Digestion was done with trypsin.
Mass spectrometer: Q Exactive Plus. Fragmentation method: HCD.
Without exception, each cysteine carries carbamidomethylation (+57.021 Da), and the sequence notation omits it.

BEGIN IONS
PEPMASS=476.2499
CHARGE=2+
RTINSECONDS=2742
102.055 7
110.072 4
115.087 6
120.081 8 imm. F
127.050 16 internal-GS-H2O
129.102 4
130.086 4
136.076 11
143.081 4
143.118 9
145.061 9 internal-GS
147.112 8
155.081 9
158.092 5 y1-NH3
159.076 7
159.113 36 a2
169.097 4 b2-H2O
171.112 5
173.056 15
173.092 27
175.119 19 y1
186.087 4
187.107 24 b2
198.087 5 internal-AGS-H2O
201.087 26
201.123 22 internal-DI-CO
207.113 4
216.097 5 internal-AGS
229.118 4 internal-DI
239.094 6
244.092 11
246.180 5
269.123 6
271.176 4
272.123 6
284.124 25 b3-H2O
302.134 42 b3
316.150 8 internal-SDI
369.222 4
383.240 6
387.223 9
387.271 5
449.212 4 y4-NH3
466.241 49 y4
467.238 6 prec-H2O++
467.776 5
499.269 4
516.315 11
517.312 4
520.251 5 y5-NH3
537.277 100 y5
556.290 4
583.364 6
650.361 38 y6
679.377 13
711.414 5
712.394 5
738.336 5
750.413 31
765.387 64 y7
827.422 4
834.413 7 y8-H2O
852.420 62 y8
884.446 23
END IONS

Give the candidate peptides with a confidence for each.
#1 VSDIAGSFR (99%)
Likely also present: GDAAGGLGDESLHVK, 3+, precursor 475.90. Ions: y1 147.11, b2 173.06, b3 244.09, y2 246.18, y3 383.24, y6 712.39, y7 827.42, y8 884.45